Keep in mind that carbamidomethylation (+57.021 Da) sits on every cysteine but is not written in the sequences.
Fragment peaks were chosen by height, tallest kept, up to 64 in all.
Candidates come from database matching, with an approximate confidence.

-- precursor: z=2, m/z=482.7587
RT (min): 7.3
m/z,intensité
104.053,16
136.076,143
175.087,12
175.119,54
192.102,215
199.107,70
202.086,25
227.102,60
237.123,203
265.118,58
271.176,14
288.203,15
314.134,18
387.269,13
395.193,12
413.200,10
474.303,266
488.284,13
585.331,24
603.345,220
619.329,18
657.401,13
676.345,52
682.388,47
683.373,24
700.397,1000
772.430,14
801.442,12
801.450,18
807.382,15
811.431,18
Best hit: YTPESVLR
Estimated confidence: firm
Modified residues: none
Molecular formula: C43H69N11O14
Theoretical neutral mass: 963.5025 Da
Cleavages seen: 7 of 7
Measured neutral mass: 963.503 Da
Order not fixed by the main ion series: none
Interpreted peaks: 136.08 is imm Y | 175.12 is y1 | 199.11 is TP internal | 227.10 is PE internal | 237.12 is a2 | 265.12 is b2 | 271.18 is y2-NH3 | 288.20 is y2 | 314.13 is PES internal | 387.27 is y3 | 413.20 is PESV internal | 474.30 is y4 | 585.33 is y5-H2O | 603.35 is y5 | 682.39 is y6-H2O | 683.37 is y6-NH3 | 700.40 is y6 | 801.45 is y7

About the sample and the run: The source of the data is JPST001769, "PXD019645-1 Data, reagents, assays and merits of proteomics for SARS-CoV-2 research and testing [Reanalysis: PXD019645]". Cell line proteomes, likely fractionated for deep coverage and in part stable isotope labelled; LC-MS/MS on Orbitrap Fusion Lumos; reprocessed with MaxQuant. The sample was digested using trypsin. MS instrument: Orbitrap Fusion Lumos.